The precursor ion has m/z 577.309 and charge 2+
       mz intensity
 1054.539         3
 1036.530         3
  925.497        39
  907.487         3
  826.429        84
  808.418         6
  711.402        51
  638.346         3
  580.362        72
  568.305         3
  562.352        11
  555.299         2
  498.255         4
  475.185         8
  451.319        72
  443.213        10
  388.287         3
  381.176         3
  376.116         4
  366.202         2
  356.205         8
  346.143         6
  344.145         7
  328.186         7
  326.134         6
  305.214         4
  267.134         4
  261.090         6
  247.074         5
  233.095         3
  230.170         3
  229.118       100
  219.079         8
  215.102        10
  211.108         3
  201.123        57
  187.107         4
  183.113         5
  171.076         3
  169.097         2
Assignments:
451.319 → y1 +K(tmtpro)
580.362 → y2 +E
711.402 → y3 +M
826.429 → y4 +D
925.497 → y5 +V
1054.539 → y6 +E
229.118 → b2 +VE
328.186 → b3 +V
443.213 → b4 +D
562.352 → y2-H2O
808.418 → y4-H2O
907.487 → y5-H2O
1036.530 → y6-H2O
211.108 → b2-H2O
201.123 → a2
568.305 → p-H2O 2+
187.107 → internal VD-CO
215.102 → internal VD
219.079 → internal DM-CO
233.095 → internal ME-CO
247.074 → internal DM
261.090 → internal ME
326.134 → internal EVD-H2O
344.145 → internal EVD
346.143 → internal VDM
376.116 → internal DME
475.185 → internal EVDM
305.214 → cleaved tag
Possible identities:
* VEVDMEK(tmtpro)	very strong, 99%
Elemental formula: C43[13C]7H85N9[15N]2O17S | Theoretical neutral mass: 1152.6021 Da | Measured neutral mass: 1152.603 Da | Residues whose order the peaks leave open: none

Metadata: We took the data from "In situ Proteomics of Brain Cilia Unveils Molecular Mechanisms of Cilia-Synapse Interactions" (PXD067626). The sample comes from Mus musculus. Recorded for this sample: extract: streptavidin-enriched biotinylated proteins; fraction: fraction 1. Protease: trypsin. Fragmentation by HCD.